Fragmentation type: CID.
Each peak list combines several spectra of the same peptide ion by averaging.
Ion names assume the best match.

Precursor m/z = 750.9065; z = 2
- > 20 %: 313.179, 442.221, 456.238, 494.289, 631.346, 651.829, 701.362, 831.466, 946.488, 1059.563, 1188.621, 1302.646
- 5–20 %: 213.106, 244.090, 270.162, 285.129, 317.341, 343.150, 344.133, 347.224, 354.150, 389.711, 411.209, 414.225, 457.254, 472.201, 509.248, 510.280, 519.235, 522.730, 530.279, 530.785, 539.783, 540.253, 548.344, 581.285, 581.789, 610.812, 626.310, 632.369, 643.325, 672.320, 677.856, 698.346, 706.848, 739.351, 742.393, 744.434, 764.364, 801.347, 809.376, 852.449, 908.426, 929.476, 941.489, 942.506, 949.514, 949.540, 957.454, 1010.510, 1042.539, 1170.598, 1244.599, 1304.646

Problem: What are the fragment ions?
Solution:
ion	m/z
y8	946.488
y9	1059.563
y5	631.346
y11 2+	651.829
y11	1302.646
y7	831.466
y12 2+	701.362
y4	494.289
b4	442.221
y10	1188.621
internal VNEL	456.238
b3	313.179
precursor-NH3 2+	742.393
y3	347.224
internal NE	244.090
a4	414.225
y6	744.434
y11-NH3 2+	643.325
y10-H2O	1170.598
internal NELD	472.201
y9 2+ isotope	530.785
b8-H2O	852.449
y9 2+	530.279
y8-NH3	929.476
b7-H2O	739.351
y9-NH3	1042.539
internal HF	285.129
b12 2+	677.856
internal VNE	343.150

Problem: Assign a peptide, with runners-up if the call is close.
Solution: {"VVNELDSIHFSIK": "99%"}

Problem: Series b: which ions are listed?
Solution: b3, b4 and b12.